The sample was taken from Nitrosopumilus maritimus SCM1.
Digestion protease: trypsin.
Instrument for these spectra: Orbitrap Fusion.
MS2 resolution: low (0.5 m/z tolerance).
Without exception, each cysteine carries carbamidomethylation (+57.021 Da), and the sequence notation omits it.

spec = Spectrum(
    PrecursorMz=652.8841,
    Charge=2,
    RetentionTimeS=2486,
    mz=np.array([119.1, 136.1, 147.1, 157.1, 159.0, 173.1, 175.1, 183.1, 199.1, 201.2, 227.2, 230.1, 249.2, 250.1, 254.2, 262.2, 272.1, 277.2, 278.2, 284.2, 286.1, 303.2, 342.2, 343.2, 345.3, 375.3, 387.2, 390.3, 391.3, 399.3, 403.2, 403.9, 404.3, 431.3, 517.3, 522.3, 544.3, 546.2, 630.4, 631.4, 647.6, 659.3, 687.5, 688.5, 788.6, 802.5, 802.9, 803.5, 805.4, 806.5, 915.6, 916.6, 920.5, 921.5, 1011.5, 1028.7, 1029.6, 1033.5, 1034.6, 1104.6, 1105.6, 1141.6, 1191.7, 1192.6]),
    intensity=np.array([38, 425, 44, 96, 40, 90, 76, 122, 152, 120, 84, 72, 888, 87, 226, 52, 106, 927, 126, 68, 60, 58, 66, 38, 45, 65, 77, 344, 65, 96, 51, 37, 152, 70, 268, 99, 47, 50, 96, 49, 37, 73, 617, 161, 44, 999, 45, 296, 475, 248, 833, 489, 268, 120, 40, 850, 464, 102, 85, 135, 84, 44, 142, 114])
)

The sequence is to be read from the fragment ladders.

Taking the precursor at m/z 652.8841 with its charge of 2+, we get a neutral mass of 1303.754 Da.

Take water plus a proton (19.018) as the start and read the y series from the C-terminus:
y1 175.1: +156.1 = R
y2 303.2: +128.1 = K/Q
y3 404.3: +101.1 = T
y4 517.3: +113.0 = L/I
y5 630.4: +113.1 = L/I
y6 687.5: +57.1 = G
y7 802.5: +115.0 = D
y8 915.6: +113.1 = L/I
y9 1028.7: +113.1 = L/I
y10 1141.6: +112.9 = L/I
Intact peptide (MH+) less the final y ion: 163.2 = Y

In the b series, reading runs from the N-terminus and begins at a proton (1.007):
b2 277.2: +276.2 = a gap that fits E + F, or E + M(+15.99), or L/I + Y (order open)
b3 390.3: +113.1 = L/I
b? 788.6: +398.3 = an unread stretch

We match the spectrum to YLLLDGIITQR, calculated mass 1303.750 Da. The steps do not tell L from I or K from Q, so the letters chosen there are not shown by the ladders.

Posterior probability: 0.99
Peaks accounted for: y1-H2O (157.1) | y1 (175.1) | a2 (249.2) | b2 (277.2) | y2-NH3 (286.1) | y2 (303.2) | y3-NH3 (387.2) | b3 (390.3) | b3 isotope (391.3) | y3 (404.3) | y4 (517.3) | y5 (630.4) | y5 isotope (631.4) | y6 (687.5) | y6 isotope (688.5) | b7 (788.6) | y7 (802.5) | y8 (915.6) | y8 isotope (916.6) | y9-NH3 (1011.5) | y9 (1028.7) | y9 isotope (1029.6) | y10 (1141.6)